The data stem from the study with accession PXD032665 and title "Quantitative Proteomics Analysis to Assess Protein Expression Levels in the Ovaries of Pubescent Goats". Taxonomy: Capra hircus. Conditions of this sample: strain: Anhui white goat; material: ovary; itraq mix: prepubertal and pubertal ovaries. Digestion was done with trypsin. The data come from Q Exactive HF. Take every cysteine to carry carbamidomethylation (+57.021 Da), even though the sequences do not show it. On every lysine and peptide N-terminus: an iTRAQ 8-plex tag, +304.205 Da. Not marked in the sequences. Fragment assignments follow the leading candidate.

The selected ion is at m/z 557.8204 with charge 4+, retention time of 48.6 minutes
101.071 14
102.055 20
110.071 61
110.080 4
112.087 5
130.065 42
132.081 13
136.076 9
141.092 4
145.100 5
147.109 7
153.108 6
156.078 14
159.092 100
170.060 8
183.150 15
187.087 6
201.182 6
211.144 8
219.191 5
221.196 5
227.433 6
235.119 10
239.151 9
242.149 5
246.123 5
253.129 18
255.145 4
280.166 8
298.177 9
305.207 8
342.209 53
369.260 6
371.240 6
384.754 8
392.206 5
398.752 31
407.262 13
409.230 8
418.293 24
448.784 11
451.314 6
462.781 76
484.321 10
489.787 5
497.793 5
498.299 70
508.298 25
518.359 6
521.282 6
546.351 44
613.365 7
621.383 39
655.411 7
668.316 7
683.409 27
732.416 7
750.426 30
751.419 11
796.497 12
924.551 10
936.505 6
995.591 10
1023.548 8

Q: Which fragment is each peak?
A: y1 +H = 156.078; y2 +P = 253.129; y3 +R = 409.230; y4 +V = 508.298; y5 +L = 621.383; y6 +E = 750.426; y7 +W = 936.505; y8 +S = 1023.548; b1 +L = 418.293; b2 +Q = 546.351; b3 +H = 683.409; b3^2+ = 342.209; b4 +L = 796.497; b4^2+ = 398.752; b5 +Q = 924.551; b5^2+ = 462.781; b6 +A = 995.591; b6^2+ = 498.299; y2-18 = 235.119; y3-17 = 392.206; y6-18 = 732.416; b6-17^2+ = 489.787; a2 = 518.359; a3 = 655.411; internal PL-28 = 183.150; internal PL = 211.144; internal LQ = 242.149; internal PLS-18 = 280.166; internal PLS = 298.177; internal LVR = 369.260; imm Q = 101.071; imm E = 102.055; imm H = 110.071; imm R-17 = 112.087; imm W = 159.092

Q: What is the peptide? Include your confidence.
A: LQHLQAPLSWELVRPH (99%)

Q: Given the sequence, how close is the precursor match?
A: m/z calculated: 557.8206. Resulting error: -0.3 ppm.

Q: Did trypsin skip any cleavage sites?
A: No.

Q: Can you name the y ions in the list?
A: y1, y2, y3, y4, y5, y6, y7 and y8.

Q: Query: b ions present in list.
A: b1, b2, b3, b4, b5 and b6.